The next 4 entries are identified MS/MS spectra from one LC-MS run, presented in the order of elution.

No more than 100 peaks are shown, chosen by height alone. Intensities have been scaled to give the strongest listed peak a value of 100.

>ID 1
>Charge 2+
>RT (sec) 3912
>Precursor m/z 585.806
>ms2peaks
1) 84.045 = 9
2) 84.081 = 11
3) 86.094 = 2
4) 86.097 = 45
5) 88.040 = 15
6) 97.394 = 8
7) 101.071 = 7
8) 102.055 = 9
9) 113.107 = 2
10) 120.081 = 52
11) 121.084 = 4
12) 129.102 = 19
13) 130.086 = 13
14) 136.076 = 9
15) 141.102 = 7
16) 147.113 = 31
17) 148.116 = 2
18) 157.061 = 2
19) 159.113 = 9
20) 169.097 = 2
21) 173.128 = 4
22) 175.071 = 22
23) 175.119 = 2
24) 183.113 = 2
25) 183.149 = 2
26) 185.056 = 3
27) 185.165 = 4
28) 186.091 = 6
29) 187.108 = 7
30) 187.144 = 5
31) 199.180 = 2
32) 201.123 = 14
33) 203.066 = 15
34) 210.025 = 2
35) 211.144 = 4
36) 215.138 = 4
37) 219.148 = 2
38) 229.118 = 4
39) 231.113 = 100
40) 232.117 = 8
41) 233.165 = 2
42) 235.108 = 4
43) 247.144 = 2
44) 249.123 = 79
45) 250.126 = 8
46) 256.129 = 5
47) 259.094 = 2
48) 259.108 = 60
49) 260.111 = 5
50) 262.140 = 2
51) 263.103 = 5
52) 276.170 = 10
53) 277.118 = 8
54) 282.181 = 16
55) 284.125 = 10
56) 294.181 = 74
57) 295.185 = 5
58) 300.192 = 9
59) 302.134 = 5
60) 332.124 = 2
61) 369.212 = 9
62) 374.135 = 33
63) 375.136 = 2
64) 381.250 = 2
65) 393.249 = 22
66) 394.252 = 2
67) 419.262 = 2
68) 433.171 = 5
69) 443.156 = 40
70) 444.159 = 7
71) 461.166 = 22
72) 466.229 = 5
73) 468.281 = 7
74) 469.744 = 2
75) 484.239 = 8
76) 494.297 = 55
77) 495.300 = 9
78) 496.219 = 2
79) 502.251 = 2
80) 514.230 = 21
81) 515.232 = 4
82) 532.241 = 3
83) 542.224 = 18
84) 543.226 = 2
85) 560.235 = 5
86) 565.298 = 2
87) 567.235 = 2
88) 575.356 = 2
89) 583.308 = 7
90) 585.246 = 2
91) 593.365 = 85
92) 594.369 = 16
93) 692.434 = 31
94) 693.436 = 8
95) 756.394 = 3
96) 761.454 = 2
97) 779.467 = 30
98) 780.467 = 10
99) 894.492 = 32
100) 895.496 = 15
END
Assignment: EFDSVVTVFK (prob. 0.99)
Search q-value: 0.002 | Source protein: ADF-H domain-containing protein (PLOB_00042993, A0ABN8N3I1) | Measured neutral mass: 1169.597 Da | Termini: one end was not made by the enzyme | Stretches of unproven order: E1-F2
Fragment annotation: 84.045 is imm(E-H2O) | 84.081 is imm(K-NH3) | 88.040 is imm(D) | 102.055 is a(1) | 120.081 is imm(F) | 121.084 is imm(F) 13C | 129.102 is y(1)-H2O | 130.086 is y(1)-NH3 | 147.113 is y(1) | 148.116 is y(1) 13C | 159.113 is int. SV-CO | 169.097 is int. SV-H2O | 173.128 is int. VT-CO | 175.071 is int. DS-CO | 183.113 is int. VT-H2O | 185.056 is int. DS-H2O | 187.108 is int. SV | 201.123 is int. VT | 203.066 is int. DS | 219.148 is int. VF-CO | 235.108 is int. FD-CO | 247.144 is int. VF | 249.123 is a(2) | 250.126 is a(2) 13C | 259.108 is b(2)-H2O | 260.111 is b(2)-H2O 13C | 263.103 is int. FD | 276.170 is y(2)-H2O | 277.118 is b(2) | 282.181 is int. VVT-H2O | 284.125 is int. DSV-H2O | 294.181 is y(2) | 295.185 is y(2) 13C | 300.192 is int. VVT | 302.134 is int. DSV | 374.135 is b(3)-H2O | 375.136 is b(3)-H2O 13C | 393.249 is y(3) | 394.252 is y(3) 13C | 461.166 is b(4)-H2O | 494.297 is y(4) | 495.300 is y(4) 13C | 560.235 is b(5)-H2O | 575.356 is y(5)-H2O | 593.365 is y(5) | 594.369 is y(5) 13C | 692.434 is y(6) | 693.436 is y(6) 13C | 761.454 is y(7)-H2O | 779.467 is y(7) | 780.467 is y(7) 13C | 894.492 is y(8) | 895.496 is y(8) 13C

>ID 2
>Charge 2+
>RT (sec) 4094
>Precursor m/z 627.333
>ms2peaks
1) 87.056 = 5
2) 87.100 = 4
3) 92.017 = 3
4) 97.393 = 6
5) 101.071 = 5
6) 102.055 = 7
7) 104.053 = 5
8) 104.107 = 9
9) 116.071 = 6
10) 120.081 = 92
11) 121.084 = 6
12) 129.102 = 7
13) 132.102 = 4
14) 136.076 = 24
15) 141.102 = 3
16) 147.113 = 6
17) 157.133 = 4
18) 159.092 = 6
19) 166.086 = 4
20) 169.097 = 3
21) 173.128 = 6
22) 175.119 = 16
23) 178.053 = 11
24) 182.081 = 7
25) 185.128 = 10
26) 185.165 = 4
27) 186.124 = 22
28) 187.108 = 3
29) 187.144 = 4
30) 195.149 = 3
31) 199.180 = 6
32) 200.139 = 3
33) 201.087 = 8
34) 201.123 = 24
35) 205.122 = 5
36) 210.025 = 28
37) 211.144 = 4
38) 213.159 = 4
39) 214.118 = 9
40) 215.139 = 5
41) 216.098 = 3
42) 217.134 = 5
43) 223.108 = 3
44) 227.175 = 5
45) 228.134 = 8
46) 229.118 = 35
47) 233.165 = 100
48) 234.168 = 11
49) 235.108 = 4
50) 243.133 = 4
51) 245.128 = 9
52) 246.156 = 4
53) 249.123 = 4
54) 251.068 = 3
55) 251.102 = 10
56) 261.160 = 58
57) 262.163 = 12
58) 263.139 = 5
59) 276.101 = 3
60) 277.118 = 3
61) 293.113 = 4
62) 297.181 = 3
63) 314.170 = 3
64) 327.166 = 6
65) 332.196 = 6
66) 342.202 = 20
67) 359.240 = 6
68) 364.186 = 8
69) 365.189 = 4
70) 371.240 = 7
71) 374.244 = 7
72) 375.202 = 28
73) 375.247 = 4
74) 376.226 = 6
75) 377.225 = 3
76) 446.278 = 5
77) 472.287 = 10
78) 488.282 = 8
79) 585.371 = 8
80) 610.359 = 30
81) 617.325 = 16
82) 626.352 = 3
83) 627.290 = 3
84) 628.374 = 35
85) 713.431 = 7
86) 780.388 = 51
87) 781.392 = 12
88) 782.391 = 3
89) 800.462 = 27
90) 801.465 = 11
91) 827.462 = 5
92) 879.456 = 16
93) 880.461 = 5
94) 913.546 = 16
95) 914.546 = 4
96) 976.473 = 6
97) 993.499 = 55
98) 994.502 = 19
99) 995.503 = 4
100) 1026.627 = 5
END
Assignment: FINVYEELAR (prob. 0.99)
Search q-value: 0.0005 | Source protein: Bleomycin hydrolase (PLOB_00027761, A0ABN8NS19) | Measured neutral mass: 1252.651 Da | Termini: one end was not made by the enzyme | Stretches of unproven order: F1-I2
Fragment annotation: 87.056 is imm(N) | 102.055 is imm(E) | 120.081 is imm(F) | 121.084 is imm(F) 13C | 136.076 is imm(Y) | 157.133 is int. LA-CO | 175.119 is y(1) | 185.128 is int. LA | 186.124 is int. NV-CO | 200.139 is int. IN-CO | 214.118 is int. NV | 215.139 is int. EL-CO | 228.134 is int. IN | 233.165 is a(2) | 234.168 is a(2) 13C | 243.133 is int. EL | 246.156 is y(2) | 261.160 is b(2) | 262.163 is b(2) 13C | 263.139 is int. VY | 293.113 is int. YE | 314.170 is int. ELA | 359.240 is y(3) | 375.202 is b(3) | 488.282 is y(4) | 617.325 is y(5) | 780.388 is y(6) | 781.392 is y(6) 13C | 782.391 is y(6) 13C2 | 879.456 is y(7) | 880.461 is y(7) 13C | 976.473 is y(8)-NH3 | 993.499 is y(8) | 994.502 is y(8) 13C | 995.503 is y(8) 13C2

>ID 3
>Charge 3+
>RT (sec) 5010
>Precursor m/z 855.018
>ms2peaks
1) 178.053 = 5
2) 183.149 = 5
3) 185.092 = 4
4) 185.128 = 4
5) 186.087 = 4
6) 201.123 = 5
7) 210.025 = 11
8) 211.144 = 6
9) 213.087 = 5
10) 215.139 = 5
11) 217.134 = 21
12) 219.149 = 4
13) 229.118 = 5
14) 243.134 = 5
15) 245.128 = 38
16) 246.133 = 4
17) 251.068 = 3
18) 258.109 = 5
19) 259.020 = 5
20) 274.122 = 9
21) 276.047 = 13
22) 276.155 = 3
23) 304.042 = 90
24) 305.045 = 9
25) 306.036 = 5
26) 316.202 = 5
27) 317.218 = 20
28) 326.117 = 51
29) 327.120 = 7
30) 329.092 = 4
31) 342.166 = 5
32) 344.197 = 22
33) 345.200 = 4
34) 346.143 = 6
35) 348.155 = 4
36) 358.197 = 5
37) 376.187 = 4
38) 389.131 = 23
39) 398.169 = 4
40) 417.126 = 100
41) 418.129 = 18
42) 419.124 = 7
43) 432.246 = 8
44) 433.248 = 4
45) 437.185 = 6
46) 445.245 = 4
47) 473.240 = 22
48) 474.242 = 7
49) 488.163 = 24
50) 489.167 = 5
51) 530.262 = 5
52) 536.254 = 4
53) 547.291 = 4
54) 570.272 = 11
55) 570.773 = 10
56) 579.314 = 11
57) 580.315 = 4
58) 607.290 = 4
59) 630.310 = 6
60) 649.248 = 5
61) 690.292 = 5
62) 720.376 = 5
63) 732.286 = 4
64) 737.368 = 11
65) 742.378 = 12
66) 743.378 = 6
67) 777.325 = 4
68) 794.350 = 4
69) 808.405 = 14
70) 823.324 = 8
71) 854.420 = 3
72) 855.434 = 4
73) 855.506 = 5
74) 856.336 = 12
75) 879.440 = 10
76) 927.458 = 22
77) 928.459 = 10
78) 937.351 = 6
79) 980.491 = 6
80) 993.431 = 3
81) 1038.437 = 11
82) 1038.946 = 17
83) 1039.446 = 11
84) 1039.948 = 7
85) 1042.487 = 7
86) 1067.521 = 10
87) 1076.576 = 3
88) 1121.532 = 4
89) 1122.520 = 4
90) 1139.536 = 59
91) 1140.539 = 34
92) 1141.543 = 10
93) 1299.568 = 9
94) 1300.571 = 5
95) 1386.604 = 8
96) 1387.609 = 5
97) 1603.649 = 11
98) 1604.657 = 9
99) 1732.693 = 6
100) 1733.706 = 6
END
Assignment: C[Pyro-carbamidomethyl]C[Carbamidomethyl]LAPFVEGC[Carbamidomethyl]SC[Carbamidomethyl]PDGQYFDGIK (prob. 0.90)
Source protein: Uncharacterized protein (PLOB_00033580, A0ABN8NZN7) | Measured neutral mass: 2562.032 Da | Stretches of unproven order: C1-C2, P5-F6, G9-C10, G15-Q16, G20-K22
Fragment annotation: 185.092 is int. PD-CO | 185.128 is int. LA | 186.087 is int. GQ | 201.123 is int. VE-CO | 213.087 is int. PD | 217.134 is int. PF-CO | 229.118 is int. VE | 245.128 is int. PF | 246.133 is int. PF 13C | 274.122 is int. C[Carbamidomethyl]L | 276.047 is a(2) | 304.042 is b(2) | 305.045 is b(2) 13C | 317.218 is y(3) | 344.197 is int. PFV | 345.200 is int. PFV 13C | 376.187 is int. FVE | 389.131 is a(3) | 398.169 is int. PDGQ | 417.126 is b(3) | 418.129 is b(3) 13C | 432.246 is y(4) | 433.248 is y(4) 13C | 473.240 is int. PFVE | 474.242 is int. PFVE 13C | 488.163 is b(4) | 489.167 is b(4) 13C | 530.262 is int. PFVEG | 570.272 is y(10)++ | 570.773 is y(10)++ 13C | 579.314 is y(5) | 580.315 is y(5) 13C | 690.292 is int. PFVEGC[Carbamidomethyl] | 732.286 is b(6) | 742.378 is y(6) | 743.378 is y(6) 13C | 927.458 is y(8) | 928.459 is y(8) 13C | 1038.437 is y(18)++ | 1038.946 is y(18)++ 13C | 1039.446 is y(18)++ 13C2 | 1039.948 is y(18)++ 13C3 | 1042.487 is y(9) | 1121.532 is y(10)-H2O | 1122.520 is y(10)-NH3 | 1139.536 is y(10) | 1140.539 is y(10) 13C | 1141.543 is y(10) 13C2 | 1299.568 is y(11) | 1300.571 is y(11) 13C | 1386.604 is y(12) | 1387.609 is y(12) 13C | 1603.649 is y(14) | 1604.657 is y(14) 13C | 1732.693 is y(15) | 1733.706 is y(15) 13C

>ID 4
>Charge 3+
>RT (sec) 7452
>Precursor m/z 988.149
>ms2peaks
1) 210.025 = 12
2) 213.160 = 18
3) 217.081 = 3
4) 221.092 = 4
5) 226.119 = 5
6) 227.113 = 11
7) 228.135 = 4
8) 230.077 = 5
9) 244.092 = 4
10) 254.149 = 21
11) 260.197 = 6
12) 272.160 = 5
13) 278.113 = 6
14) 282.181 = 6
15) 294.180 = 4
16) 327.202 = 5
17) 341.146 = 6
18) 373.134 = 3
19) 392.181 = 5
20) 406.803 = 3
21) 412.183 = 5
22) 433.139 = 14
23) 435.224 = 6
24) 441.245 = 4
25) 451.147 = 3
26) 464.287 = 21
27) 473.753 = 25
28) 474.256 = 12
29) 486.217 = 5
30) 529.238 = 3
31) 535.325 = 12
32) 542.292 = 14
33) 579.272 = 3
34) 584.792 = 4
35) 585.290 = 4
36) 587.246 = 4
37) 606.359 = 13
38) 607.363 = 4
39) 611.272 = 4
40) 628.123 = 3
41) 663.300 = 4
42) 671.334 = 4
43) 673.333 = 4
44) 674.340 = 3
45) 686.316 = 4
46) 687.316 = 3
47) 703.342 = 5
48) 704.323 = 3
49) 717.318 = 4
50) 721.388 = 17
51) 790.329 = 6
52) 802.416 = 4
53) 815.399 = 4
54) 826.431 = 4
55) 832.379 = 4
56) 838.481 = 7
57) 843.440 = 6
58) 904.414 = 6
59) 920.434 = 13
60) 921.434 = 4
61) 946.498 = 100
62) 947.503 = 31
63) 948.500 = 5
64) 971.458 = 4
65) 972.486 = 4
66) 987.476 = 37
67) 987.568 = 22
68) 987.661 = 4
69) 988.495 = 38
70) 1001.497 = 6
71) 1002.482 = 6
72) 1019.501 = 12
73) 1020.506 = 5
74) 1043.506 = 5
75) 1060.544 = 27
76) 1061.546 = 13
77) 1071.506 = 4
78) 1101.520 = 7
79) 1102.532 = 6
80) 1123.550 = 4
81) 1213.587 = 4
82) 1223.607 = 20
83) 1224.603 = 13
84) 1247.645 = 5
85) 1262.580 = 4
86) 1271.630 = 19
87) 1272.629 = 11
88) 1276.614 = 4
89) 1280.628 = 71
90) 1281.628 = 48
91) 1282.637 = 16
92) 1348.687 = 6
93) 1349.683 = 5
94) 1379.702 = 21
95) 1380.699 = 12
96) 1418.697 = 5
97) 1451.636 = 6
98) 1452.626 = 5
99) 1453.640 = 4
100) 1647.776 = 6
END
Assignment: ASLYNEELVSM[Oxidation]DTLVGYNPQDAAGFIK via the M+1 peak (prob. 0.99)
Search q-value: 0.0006 | Source protein: argininosuccinate synthase (PLOB_00000660, A0ABN8N4B7) | Measured neutral mass: 2961.425 Da (M+1 peak) | Stretches of unproven order: A1-L3, N5-L8, S10-L14, P19-Q20, G24-F25, I26-K27
Fragment annotation: 213.160 is int. LV | 217.081 is int. DT | 221.092 is int. GY | 226.119 is int. PQ | 244.092 is int. NE | 254.149 is b(3)-H2O | 260.197 is y(2) | 272.160 is b(3) | 278.113 is int. YN | 341.146 is int. PQD | 373.134 is int. NEE | 412.183 is int. PQDA | 435.224 is b(4) | 451.147 is int. SM[Oxidation]DT | 464.287 is y(4) | 473.753 is y(9)++ | 474.256 is y(9)++ 13C | 486.217 is int. NEEL | 535.325 is y(5) | 606.359 is y(6) | 607.363 is y(6) 13C | 721.388 is y(7) | 790.329 is b(7)-NH3 | 920.434 is b(8) | 921.434 is b(8) 13C | 946.498 is y(9) | 947.503 is y(9) 13C | 948.500 is y(9) 13C2 | 1001.497 is b(9)-H2O | 1002.482 is b(9)-NH3 | 1019.501 is b(9) | 1020.506 is b(9) 13C | 1060.544 is y(10) | 1061.546 is y(10) 13C | 1223.607 is y(11) | 1224.603 is y(11) 13C | 1280.628 is y(12) | 1281.628 is y(12) 13C | 1282.637 is y(12) 13C2 | 1379.702 is y(13) | 1380.699 is y(13) 13C | 1451.636 is b(13)-H2O

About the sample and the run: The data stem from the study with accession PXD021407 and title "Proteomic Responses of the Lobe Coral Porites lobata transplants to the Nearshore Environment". Source species: Porites lobata. Coral host S9 fraction in 6 M urea, centrifuged to remove zooxanthellae; reduced, alkylated, trypsin-digested; nanoLC C18 (5-35% acetonitrile, 90 min) on Q Exactive, top-20 DDA, triplicate injections, QC every 5th injection. Sample details: material: coral fragment; extract: host S9 post-mitochondrial protein fraction, tryptic digest. Enzyme used for proteolysis: trypsin. Fragment spectra were generated by HCD and measured on Q Exactive.